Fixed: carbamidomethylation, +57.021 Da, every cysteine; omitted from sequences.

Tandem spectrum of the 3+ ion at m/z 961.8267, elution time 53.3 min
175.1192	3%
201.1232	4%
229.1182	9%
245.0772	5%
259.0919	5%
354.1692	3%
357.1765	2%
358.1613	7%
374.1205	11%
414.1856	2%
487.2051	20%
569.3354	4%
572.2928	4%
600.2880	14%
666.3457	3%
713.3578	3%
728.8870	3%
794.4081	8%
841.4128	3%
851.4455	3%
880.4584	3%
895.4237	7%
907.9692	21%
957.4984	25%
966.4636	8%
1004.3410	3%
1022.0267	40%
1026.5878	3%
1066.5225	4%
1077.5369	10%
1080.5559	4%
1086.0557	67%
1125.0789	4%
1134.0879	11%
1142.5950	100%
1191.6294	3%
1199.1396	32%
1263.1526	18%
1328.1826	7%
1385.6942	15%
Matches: {"IDEEILQEVINMGFDRNHLIESLR": "99%"}
PTMs: none; Theoretical neutral mass: 2882.4596 Da; Precursor error: -0.5 ppm; Share of listed intensity explained: 82%; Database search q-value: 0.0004; Precursor neutral mass: 2882.458 Da; Order not shown by the fragments: I10-N11, G13-L23
Peak labels:
y1 175.1192
a2 201.1232
b2 229.1182
internal-DE 245.0772
internal-EE 259.0919
internal-QEV 357.1765
b3 358.1613
internal-DEE 374.1205
b4 487.2051
a5 572.2928
b5 600.2880
y12 2+ 728.8870
y13 2+ 794.4081
y15 2+ 907.9692
y16 2+ 957.4984
y17 2+ 1022.0267
y18 2+ 1086.0557
y19-NH3 2+ 1134.0879
y19 2+ 1142.5950
y20 2+ 1199.1396
y22 2+ 1328.1826
y23 2+ 1385.6942

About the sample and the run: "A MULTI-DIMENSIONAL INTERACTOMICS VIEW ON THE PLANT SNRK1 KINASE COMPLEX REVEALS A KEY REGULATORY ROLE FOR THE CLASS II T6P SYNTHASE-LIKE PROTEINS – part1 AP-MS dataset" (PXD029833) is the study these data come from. Material from Arabidopsis thaliana was analysed. The peptides result from digestion with trypsin.